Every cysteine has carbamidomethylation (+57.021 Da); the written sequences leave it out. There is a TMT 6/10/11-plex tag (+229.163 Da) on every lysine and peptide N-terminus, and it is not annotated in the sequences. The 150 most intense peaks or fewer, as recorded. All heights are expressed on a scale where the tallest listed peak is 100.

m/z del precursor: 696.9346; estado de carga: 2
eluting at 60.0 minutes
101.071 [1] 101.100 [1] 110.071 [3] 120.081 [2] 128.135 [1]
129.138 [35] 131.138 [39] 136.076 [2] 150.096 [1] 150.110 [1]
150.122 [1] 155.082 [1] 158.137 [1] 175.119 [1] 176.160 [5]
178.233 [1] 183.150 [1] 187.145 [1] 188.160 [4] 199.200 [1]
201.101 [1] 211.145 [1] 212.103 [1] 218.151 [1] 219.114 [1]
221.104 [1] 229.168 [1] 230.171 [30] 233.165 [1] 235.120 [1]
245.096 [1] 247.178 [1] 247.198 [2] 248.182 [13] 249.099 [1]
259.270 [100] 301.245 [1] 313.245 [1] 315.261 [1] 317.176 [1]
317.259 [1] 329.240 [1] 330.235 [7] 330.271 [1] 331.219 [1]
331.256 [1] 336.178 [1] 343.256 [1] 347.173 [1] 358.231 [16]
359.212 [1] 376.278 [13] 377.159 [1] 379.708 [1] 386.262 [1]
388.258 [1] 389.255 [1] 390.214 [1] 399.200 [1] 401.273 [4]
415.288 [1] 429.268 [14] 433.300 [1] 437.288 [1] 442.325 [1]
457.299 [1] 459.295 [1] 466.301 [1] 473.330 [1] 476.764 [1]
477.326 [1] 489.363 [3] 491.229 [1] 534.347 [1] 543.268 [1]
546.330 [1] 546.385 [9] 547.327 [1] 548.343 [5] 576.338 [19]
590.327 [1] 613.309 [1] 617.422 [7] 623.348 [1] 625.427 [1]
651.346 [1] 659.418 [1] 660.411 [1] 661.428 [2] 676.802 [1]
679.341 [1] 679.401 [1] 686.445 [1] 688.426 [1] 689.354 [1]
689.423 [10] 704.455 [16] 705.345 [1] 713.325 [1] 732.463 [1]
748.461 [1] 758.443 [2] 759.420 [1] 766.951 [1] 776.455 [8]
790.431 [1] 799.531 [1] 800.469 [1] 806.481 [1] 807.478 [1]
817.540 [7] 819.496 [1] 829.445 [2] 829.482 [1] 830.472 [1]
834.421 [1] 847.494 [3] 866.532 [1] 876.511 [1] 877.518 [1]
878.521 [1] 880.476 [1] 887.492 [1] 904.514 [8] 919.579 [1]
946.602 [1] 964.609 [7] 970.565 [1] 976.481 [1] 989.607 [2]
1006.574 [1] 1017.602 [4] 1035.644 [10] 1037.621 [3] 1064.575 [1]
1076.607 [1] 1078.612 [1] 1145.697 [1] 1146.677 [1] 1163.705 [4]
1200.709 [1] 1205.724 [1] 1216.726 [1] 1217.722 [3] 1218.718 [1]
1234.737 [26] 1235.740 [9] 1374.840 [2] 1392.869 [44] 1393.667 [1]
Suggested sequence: QAFISAGLK (confident)
Modifications: only the fixed ones
Calculated monoisotopic mass: 1391.8542 Da
Mass error: +0.3 ppm
Cleavages seen: 8 of 8
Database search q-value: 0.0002
From protein: Diaminopimelate decarboxylase (lysA, P23630)
Species: Bacillus subtilis
Neutral mass: 1391.855 Da
Marked peaks: {"101.07": "Imm-Q", "120.08": "Imm-F", "128.14": "reporter", "129.14": "reporter", "131.14": "reporter", "219.11": "int. AF", "230.17": "whole tag", "330.24": "a1", "358.23": "b1", "376.28": "y1", "401.27": "a2", "429.27": "b2", "489.36": "y2", "546.39": "y3", "548.34": "a3", "576.34": "b3", "617.42": "y4", "661.43": "a4", "686.45": "y5-H2O", "688.43": "prec-NH3++", "689.42": "b4", "704.46": "y5", "748.46": "a5", "758.44": "b5-H2O", "776.46": "b5", "799.53": "y6-H2O", "817.54": "y6", "819.50": "a6", "829.48": "b6-H2O", "830.47": "b6-NH3", "847.49": "b6", "887.49": "b7-NH3", "904.51": "b7", "946.60": "y7-H2O", "964.61": "y7", "989.61": "a8", "1017.60": "b8", "1035.64": "y8", "1392.87": "prec"}

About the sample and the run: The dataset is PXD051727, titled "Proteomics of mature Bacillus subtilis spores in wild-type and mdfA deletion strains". Organism of origin: Bacillus subtilis PY79. Conditions of this sample: strain: PY79; material: mature spores; extract: high pH reversed-phase peptide fraction; fraction: 7. Cleavage enzyme: trypsin. MS instrument: Orbitrap Fusion.